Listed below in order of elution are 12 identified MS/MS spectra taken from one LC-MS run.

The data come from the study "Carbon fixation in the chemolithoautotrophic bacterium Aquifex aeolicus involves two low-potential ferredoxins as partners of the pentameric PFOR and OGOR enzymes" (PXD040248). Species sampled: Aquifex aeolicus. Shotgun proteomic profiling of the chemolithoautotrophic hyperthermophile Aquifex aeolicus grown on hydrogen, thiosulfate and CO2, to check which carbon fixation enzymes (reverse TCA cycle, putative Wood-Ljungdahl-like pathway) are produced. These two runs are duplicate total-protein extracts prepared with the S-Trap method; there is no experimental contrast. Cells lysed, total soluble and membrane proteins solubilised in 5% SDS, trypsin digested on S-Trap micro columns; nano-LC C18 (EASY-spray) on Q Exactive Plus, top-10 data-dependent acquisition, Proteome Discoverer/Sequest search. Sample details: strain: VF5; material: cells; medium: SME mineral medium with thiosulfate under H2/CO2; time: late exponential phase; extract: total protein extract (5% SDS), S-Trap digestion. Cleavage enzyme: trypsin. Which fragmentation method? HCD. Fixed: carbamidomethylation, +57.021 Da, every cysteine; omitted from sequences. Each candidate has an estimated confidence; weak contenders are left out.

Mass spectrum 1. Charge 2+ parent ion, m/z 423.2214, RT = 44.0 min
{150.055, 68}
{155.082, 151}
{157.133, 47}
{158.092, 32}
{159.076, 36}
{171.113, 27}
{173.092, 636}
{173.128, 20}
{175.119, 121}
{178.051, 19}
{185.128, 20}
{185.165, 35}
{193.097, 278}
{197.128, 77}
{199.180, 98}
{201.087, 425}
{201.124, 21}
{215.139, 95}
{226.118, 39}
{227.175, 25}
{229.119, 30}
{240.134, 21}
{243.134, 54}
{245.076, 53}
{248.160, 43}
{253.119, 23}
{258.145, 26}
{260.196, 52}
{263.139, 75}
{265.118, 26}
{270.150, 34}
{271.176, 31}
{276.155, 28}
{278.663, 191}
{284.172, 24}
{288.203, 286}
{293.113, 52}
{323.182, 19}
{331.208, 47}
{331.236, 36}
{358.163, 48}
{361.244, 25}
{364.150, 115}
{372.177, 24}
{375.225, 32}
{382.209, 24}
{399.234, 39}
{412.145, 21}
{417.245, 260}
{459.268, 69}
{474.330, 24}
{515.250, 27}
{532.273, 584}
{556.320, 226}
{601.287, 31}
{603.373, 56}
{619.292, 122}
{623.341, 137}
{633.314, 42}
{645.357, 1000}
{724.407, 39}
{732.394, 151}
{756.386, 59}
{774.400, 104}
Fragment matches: y5 at 645.357; a2 at 173.092; y4 at 532.273; b2 at 201.087; y2 at 288.203; y3 at 417.245; y1 at 175.119; y6 at 774.400; EI-CO internal at 215.139; y6-H2O at 756.386; EI internal at 243.134; DE internal at 245.076; EID internal at 358.163; y3-H2O at 399.234; y1-NH3 at 158.092; y2-NH3 at 271.176; ID internal at 229.119; y4-NH3 at 515.250; ID-CO internal at 201.124; y5++ at 323.182
Top candidate: AEIDELR
ID confidence: 99%
Modifications: none
Molecular formula: C35H60N10O14
Error: -0.9 ppm
Share of listed intensity explained: 59%
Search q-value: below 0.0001

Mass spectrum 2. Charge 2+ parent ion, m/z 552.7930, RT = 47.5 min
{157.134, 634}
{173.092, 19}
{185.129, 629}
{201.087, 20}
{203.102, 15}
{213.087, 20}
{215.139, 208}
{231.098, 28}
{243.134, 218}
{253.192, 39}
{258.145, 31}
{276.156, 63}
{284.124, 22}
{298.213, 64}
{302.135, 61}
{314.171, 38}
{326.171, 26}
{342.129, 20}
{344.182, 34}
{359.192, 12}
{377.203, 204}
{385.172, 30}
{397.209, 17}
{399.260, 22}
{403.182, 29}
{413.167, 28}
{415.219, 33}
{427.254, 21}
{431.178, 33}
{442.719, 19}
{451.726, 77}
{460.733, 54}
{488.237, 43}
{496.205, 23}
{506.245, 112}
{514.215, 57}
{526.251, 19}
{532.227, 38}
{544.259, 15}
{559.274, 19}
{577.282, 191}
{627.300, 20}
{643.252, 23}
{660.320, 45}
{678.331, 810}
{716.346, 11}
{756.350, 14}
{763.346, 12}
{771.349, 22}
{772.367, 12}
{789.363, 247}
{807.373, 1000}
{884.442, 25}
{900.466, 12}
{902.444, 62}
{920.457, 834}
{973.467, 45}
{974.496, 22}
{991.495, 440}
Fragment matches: y7 at 807.373; y8 at 920.457; y6 at 678.331; a2 at 157.134; b2 at 185.129; y9 at 991.495; y7-H2O at 789.363; IE internal at 243.134; IE-CO internal at 215.139; y3 at 377.203; y5 at 577.282; y4 at 506.245; y8-H2O++ at 451.726; b3 at 298.213; y2 at 276.156; y8-H2O at 902.444; ETA internal at 302.135; y8++ at 460.733; y6-H2O at 660.320; y4-H2O at 488.237; AIE internal at 314.171; IET internal at 344.182; AIET internal at 415.219; ETAE internal at 431.178; y2-H2O at 258.145; TAET internal at 403.182; ET internal at 231.098; IET-H2O internal at 326.171; ETA-H2O internal at 284.124; a4 at 399.260; b4 at 427.254; ET-H2O internal at 213.087; AE internal at 201.087; TA internal at 173.092; y5-H2O at 559.274; ET-CO internal at 203.102; y3-H2O at 359.192
Top candidate: LAIETAETEK
ID confidence: 99%
Modifications: none
Molecular formula: C47H81N11O19
Error: +0.4 ppm
Share of listed intensity explained: 92%
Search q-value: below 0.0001

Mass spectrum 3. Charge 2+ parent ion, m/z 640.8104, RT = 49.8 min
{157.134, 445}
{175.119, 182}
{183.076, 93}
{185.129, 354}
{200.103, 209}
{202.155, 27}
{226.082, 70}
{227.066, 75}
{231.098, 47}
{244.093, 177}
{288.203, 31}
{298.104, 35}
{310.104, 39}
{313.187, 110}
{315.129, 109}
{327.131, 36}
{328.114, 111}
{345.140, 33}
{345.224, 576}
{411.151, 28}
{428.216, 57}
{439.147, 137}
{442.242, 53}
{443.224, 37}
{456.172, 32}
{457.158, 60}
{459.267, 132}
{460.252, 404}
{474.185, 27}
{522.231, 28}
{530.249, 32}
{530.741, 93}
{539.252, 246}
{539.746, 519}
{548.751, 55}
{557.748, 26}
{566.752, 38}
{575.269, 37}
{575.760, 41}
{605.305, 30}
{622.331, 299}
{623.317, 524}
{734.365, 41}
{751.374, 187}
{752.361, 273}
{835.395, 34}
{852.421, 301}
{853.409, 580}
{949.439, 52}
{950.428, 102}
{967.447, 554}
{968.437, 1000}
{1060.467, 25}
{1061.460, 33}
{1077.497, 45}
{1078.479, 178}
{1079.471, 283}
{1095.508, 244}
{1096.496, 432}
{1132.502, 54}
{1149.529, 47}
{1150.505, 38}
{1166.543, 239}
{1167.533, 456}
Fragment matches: y6 at 853.409; b5-H2O at 539.252; y1 at 175.119; b2 at 244.093; b3 at 315.129; b2-NH3 at 227.066; b2-H2O at 226.082; b4 at 428.216; y9-NH3 at 1149.529; y9-NH3++ at 575.269; b3-NH3 at 298.104; y6-H2O at 835.395
Top candidate: NEALEKEYER
ID confidence: 90%
Modifications: none
Molecular formula: C54H85N15O21
Error: +1.4 ppm
Share of listed intensity explained: 15%
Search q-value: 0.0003

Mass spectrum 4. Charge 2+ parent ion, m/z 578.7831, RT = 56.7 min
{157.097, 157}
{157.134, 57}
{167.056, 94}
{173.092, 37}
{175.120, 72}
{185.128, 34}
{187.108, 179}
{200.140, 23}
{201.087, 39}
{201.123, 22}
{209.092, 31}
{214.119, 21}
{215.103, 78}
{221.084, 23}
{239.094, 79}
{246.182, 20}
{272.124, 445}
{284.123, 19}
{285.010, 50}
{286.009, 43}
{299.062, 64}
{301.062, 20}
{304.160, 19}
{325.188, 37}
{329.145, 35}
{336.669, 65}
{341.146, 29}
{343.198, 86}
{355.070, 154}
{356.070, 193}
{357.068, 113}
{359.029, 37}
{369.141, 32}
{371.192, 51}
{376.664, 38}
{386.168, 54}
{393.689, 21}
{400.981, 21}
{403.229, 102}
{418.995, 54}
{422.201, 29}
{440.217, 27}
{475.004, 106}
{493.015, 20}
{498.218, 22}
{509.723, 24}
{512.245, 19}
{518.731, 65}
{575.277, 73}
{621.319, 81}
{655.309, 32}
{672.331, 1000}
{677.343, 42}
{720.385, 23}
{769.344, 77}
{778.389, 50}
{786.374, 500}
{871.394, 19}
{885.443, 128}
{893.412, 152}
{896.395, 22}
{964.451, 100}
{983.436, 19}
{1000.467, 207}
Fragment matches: y6 at 672.331; y7 at 786.374; b3 at 272.124; y9 at 1000.467; VD-CO internal at 187.108; b2 at 157.097; y8 at 885.443; y3 at 403.229; a4 at 343.198; VD internal at 215.103; y7-NH3 at 769.344; y5 at 575.277; y1 at 175.120; y6++ at 336.669; b4 at 371.192; DVN internal at 329.145; y6-NH3 at 655.309; PGDVE internal at 498.218; y7++ at 393.689; VN internal at 214.119; y2 at 304.160; y9-NH3 at 983.436
Top candidate: GVDVNPGDVER
ID confidence: 99%
Modifications: none
Molecular formula: C47H77N15O19
Error: -0.3 ppm
Share of listed intensity explained: 61%
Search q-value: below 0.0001

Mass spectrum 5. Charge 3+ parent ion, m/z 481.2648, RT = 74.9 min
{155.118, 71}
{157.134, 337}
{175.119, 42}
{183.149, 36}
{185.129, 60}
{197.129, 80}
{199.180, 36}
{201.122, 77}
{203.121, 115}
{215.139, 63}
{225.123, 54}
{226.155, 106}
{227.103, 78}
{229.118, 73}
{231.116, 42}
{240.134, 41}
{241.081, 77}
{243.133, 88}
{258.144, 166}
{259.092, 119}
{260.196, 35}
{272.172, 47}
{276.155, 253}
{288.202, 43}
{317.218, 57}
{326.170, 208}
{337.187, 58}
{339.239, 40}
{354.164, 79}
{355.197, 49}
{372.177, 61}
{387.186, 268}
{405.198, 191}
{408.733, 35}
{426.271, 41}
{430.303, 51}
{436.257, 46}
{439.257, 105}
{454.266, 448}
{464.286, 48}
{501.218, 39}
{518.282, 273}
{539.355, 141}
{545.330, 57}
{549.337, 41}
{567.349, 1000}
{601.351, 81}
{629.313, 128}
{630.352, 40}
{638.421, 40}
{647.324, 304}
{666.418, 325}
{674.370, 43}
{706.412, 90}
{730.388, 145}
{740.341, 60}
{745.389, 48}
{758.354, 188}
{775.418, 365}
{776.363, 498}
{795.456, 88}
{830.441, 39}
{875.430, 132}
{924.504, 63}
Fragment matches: b5 at 567.349; y6 at 776.363; b4 at 454.266; b6 at 666.418; y5 at 647.324; y4 at 518.282; y3-H2O at 387.186; y2 at 276.155; PEV internal at 326.170; y3 at 405.198; y6-H2O at 758.354; y2-H2O at 258.144; a5 at 539.355; y7 at 875.430; y5-H2O at 629.313; EE internal at 259.092; b2 at 226.155; PEVI internal at 439.257; b7 at 795.456; EI internal at 243.133; EEI-H2O internal at 354.164; PE internal at 227.103; EV-CO internal at 201.122; EE-H2O internal at 241.081; EV internal at 229.118; b8 at 924.504; EI-CO internal at 215.139; EEI internal at 372.177; b3-H2O at 337.187; EI-H2O internal at 225.123; b3 at 355.197; b4-H2O at 436.257; a4 at 426.271; b5-H2O at 549.337; a6 at 638.421; EEIE internal at 501.218
Top candidate: KPEVIVEEIEEK
ID confidence: 99%
Modifications: none
Molecular formula: C64H108N14O23
Error: +1.0 ppm
Share of listed intensity explained: 73%
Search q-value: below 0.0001

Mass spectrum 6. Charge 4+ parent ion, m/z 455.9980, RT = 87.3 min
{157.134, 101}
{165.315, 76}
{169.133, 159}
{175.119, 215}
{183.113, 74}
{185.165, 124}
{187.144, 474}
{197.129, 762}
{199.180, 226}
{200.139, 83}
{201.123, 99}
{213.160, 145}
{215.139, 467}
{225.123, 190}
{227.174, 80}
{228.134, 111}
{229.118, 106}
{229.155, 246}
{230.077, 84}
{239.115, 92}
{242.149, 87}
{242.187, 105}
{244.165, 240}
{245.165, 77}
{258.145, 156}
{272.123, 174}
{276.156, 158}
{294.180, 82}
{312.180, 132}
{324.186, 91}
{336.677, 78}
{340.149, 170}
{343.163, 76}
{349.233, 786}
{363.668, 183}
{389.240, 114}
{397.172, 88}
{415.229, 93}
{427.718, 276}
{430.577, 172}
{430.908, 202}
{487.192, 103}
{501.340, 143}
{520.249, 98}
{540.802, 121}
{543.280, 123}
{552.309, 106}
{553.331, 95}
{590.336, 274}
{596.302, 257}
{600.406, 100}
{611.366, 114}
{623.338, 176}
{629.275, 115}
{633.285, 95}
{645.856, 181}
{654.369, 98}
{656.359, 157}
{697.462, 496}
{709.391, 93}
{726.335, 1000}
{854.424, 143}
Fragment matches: y6 at 726.335; a2 at 215.139; y7++ at 427.718; y10++ at 590.336; y1 at 175.119; b2-H2O at 225.123; y6++ at 363.668; y11-NH3++ at 645.856; DGV internal at 272.123; b3-H2O at 340.149; y7 at 854.424; y2 at 312.180; y9++ at 540.802; y5 at 629.275; y11++ at 654.369; b4-H2O at 397.172
Top candidate: EIDGVQVIIKPGMEHR
ID confidence: 99%
Modifications: none
Molecular formula: C79H133N23O24S
Error: +0.8 ppm
Share of listed intensity explained: 33%
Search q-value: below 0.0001

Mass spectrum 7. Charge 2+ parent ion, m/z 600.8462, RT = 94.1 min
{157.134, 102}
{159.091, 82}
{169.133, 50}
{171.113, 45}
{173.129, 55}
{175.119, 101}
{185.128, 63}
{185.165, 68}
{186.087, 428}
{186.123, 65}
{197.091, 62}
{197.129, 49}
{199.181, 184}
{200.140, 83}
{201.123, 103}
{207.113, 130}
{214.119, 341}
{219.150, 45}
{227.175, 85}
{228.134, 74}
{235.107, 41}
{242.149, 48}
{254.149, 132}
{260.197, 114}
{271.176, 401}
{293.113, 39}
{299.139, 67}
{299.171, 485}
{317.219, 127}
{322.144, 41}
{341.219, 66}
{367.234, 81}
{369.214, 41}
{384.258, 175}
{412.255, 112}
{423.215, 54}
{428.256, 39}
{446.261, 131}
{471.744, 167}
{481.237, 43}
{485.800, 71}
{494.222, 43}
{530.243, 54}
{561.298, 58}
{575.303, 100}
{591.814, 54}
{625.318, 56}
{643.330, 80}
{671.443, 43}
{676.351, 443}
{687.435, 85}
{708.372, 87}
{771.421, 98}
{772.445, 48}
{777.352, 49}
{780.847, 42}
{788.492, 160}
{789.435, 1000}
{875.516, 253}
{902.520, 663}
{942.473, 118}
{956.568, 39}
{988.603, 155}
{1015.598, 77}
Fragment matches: y7 at 789.435; y8 at 902.520; b4 at 299.171; y6 at 676.351; b3 at 186.087; a4 at 271.176; LI-CO internal at 199.181; a5 at 384.258; y4 at 446.261; y3 at 317.219; y2 at 260.197; b5 at 412.255; AL-CO internal at 157.134; y5 at 575.303; y7-H2O at 771.421; LI internal at 227.175; y9 at 1015.598; AL internal at 185.128; GAL internal at 242.149; GI internal at 171.113
Top candidate: GGALILTEEGIK
ID confidence: 99%
Modifications: none
Molecular formula: C53H93N13O18
Error: +1.4 ppm
Share of listed intensity explained: 57%
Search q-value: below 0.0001

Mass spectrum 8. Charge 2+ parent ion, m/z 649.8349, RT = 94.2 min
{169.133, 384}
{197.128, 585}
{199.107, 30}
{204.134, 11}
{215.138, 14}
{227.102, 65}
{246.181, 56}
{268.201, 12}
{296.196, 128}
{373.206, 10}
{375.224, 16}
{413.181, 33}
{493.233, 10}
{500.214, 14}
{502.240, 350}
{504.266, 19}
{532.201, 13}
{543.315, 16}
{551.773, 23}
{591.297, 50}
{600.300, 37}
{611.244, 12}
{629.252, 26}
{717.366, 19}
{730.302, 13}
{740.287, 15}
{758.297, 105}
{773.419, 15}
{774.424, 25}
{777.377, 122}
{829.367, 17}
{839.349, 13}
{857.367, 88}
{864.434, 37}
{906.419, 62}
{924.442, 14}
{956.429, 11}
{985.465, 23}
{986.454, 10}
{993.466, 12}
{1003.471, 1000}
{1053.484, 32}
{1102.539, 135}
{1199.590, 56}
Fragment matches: y8 at 1003.471; b2 at 197.128; a2 at 169.133; y8++ at 502.240; y9 at 1102.539; b3 at 296.196; y6 at 777.377; PEWSEE internal at 758.297; PE internal at 227.102; y7 at 906.419; y2 at 246.181; y10 at 1199.590; y5 at 591.297; y10++ at 600.300; PEW internal at 413.181; b9 at 1053.484; PE-CO internal at 199.107; PEWSE internal at 629.252; y8-H2O at 985.465; y9++ at 551.773; y4 at 504.266; y3 at 375.224; PEWS internal at 500.214; b8 at 924.442; EWSE internal at 532.201; a3 at 268.201; y8-H2O++ at 493.233; y8-NH3 at 986.454
Top candidate: VPVPEWSEEVK
ID confidence: 99%
Modifications: none
Molecular formula: C60H91N13O19
Error: -0.1 ppm
Share of listed intensity explained: 91%
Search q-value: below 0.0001

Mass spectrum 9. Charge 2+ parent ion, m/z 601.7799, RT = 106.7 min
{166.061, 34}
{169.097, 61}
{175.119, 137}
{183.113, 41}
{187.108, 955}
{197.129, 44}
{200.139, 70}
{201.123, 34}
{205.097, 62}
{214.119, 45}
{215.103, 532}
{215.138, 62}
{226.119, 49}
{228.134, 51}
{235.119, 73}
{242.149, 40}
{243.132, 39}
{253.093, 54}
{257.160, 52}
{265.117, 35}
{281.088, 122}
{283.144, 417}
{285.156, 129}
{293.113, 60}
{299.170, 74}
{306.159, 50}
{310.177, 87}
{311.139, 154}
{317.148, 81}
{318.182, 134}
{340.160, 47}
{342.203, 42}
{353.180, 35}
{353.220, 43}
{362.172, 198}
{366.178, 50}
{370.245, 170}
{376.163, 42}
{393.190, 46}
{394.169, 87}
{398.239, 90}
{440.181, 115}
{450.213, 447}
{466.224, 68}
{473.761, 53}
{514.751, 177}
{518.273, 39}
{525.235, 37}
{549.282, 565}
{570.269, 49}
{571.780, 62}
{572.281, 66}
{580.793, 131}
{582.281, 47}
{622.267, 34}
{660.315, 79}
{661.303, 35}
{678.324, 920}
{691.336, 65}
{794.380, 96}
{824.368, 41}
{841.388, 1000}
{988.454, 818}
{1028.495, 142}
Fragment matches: y7 at 841.388; a2 at 187.108; y6 at 678.324; y8 at 988.454; y5 at 549.282; b2 at 215.103; y4 at 450.213; FY-CO internal at 283.144; b3 at 362.172; FY internal at 311.139; y1 at 175.119; FYE internal at 440.181; y6-H2O at 660.315; YE internal at 293.113; y2 at 306.159; y3 at 393.190; y3-NH3 at 376.163; y7-NH3 at 824.368; b4 at 525.235; YE-CO internal at 265.117; y6-NH3 at 661.303
Top candidate: DVFYEVGSMR
ID confidence: 99%
Modifications: none
Molecular formula: C53H79N13O17S
Error: +1.2 ppm
Share of listed intensity explained: 69%
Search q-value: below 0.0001

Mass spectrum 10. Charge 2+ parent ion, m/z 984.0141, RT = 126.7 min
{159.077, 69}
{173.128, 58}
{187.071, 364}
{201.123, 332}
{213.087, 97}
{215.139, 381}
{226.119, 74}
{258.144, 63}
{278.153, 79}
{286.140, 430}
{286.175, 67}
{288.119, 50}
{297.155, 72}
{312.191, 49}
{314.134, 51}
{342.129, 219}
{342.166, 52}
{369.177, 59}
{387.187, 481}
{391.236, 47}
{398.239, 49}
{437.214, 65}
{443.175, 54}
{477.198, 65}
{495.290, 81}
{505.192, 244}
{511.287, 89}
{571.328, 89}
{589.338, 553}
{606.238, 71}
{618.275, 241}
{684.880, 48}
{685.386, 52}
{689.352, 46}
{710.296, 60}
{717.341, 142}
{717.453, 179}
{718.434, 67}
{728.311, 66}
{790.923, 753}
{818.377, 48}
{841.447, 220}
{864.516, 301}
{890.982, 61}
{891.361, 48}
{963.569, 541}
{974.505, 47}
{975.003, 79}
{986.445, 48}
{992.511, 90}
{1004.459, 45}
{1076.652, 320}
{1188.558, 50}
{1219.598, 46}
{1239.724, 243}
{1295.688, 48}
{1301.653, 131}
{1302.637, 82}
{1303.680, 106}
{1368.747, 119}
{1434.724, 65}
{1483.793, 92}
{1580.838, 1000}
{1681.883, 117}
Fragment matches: y13 at 1580.838; y13++ at 790.923; y5 at 589.338; y8 at 963.569; b4 at 387.187; b3 at 286.140; TL internal at 215.139; b2 at 187.071; VT internal at 201.123; y9 at 1076.652; PDEY internal at 505.192; y10 at 1239.724; PDEYI internal at 618.275; y14++ at 841.447; PDE internal at 342.129; PDEYIV internal at 717.341; y11 at 1368.747; y14 at 1681.883; PD internal at 213.087; y12 at 1483.793; y5-H2O at 571.328; y2 at 278.153; precursor-H2O++ at 975.003; a2 at 159.077; b7 at 728.311; a3 at 258.144; y15++ at 890.982; b7-H2O at 710.296; b4-H2O at 369.177; VT-CO internal at 173.128; TPDE internal at 443.175; y11++ isotope at 685.386; TPD internal at 314.134; PTL internal at 312.191; b9-H2O at 986.445; y11++ at 684.880; y3 at 391.236; b9 at 1004.459
Top candidate: GEVTPDEYIVFKPTLMK
ID confidence: 99%
Modifications: none
Molecular formula: C91H143N19O27S
Error: +0.8 ppm
Share of listed intensity explained: 79%
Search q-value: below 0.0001

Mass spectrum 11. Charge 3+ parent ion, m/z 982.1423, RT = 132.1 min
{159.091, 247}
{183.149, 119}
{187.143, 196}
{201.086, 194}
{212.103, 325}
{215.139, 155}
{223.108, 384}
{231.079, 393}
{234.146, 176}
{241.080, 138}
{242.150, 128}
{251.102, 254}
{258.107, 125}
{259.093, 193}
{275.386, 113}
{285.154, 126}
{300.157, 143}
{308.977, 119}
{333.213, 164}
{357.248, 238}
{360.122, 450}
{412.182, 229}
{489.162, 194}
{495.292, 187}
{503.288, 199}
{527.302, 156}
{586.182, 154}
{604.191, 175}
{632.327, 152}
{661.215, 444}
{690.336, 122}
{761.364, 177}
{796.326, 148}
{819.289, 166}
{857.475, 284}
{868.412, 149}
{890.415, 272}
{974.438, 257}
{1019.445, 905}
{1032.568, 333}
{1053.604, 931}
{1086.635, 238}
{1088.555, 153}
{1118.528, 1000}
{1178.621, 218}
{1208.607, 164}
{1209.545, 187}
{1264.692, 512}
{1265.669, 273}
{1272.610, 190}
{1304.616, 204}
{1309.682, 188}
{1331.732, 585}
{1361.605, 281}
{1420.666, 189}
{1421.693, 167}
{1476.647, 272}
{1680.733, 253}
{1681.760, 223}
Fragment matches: b10-H2O at 1118.528; y9 at 1053.604; y11 at 1264.692; a2 at 223.108; y7 at 857.475; b2 at 251.102; b14 at 1680.733; Imm-W at 159.091; y2 at 234.146; y3 at 333.213; y9++ at 527.302
Top candidate: SYYTQNKPPGDWENPNPVYFLTVSK
ID confidence: 90%
Modifications: none
Molecular formula: C137H194N32O41
Error: -1.0 ppm
Share of listed intensity explained: 28%
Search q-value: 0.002

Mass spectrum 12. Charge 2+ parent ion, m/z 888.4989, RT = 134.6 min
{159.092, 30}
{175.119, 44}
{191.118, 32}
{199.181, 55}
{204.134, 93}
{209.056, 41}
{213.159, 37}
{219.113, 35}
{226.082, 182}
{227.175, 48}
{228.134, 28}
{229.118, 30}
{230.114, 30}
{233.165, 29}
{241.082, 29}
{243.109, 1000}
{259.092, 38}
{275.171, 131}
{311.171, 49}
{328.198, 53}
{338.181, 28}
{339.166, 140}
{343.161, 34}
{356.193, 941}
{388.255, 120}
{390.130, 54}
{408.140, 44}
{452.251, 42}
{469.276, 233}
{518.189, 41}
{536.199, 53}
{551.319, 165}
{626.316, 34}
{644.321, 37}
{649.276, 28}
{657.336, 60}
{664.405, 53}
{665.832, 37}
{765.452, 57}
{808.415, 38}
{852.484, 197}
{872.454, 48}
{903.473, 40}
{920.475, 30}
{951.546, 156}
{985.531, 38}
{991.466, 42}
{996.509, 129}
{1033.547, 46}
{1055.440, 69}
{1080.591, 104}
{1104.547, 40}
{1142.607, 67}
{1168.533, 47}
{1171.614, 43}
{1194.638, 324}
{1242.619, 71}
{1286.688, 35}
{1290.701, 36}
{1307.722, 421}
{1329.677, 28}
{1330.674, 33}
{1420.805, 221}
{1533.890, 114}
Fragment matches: b2 at 243.109; b3 at 356.193; y12 at 1307.722; y11 at 1194.638; b4 at 469.276; y13 at 1420.805; y8 at 852.484; b2-NH3 at 226.082; y5 at 551.319; y9 at 951.546; b3-NH3 at 339.166; y3 at 275.171; y4 at 388.255; y14 at 1533.890; y10 at 1080.591; y2 at 204.134; y7 at 765.452; LI-CO internal at 199.181; y6 at 664.405; a3 at 328.198; LI internal at 227.175; b4-NH3 at 452.251; b7-NH3 at 808.415; y12-NH3 at 1290.701; NEV internal at 343.161; EV internal at 229.118; b3-H2O at 338.181; IN internal at 228.134
Top candidate: NQLIINEVSTLYLAGK
ID confidence: 99%
Modifications: none
Molecular formula: C80H134N20O25
Error: +0.2 ppm
Share of listed intensity explained: 76%
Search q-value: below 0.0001